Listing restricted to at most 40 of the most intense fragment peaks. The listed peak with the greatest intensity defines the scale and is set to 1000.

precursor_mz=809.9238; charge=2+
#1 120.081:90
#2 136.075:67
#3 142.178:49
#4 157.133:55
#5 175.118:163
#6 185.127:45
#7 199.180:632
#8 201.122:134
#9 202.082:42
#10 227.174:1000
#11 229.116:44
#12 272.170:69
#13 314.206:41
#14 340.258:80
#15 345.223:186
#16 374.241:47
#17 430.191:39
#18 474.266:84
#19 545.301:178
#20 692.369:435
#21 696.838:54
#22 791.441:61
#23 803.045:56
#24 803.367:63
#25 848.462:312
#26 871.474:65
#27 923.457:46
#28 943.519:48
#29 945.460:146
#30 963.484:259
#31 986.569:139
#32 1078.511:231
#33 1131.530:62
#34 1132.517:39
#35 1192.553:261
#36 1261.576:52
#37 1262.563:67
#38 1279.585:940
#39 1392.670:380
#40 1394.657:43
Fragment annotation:
175.118: y1
345.223: y3
474.266: y4
545.301: y5
692.369: y6
791.441: y7
848.462: y8
963.484: y9
1078.511: y10
1192.553: y11
1279.585: y12
1392.670: y13
696.838: y13++
227.174: b2
340.258: b3
1261.576: y12-H2O
1262.563: y12-NH3
199.180: a2
201.122: internal IS
202.082: internal SN
314.206: internal LIS
430.191: internal ISND
120.081: imm(F)
Candidate sequences:
1. ILISNDDGVFAEGIR | high
Mods: none
Molecular formula: C71H115N19O24
Theoretical neutral mass: 1617.8362 Da
Mass error: -2.0 ppm
Explained intensity: 84%
Backbone bonds with an ion: 12 of 14
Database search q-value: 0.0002
Neutral mass: 1617.833 Da

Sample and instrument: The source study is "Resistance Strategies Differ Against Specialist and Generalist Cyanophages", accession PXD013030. The study examines how naturally resistant marine Synechococcus cyanobacteria resist infection by specialist and generalist cyanophages, and whether resistance acts outside the cell (blocking entry) or inside it (arrest during infection). Proteomics was run on cyanobacterial cultures infected with cyanophages, plus an uninfected culture. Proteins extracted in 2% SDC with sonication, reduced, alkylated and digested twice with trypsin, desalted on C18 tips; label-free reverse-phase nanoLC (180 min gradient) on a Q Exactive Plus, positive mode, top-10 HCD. Sample conditions: organism: Synechococcus; treatment: cyanophage infection. Cleavage enzyme: trypsin. Ion dissociation was performed by HCD.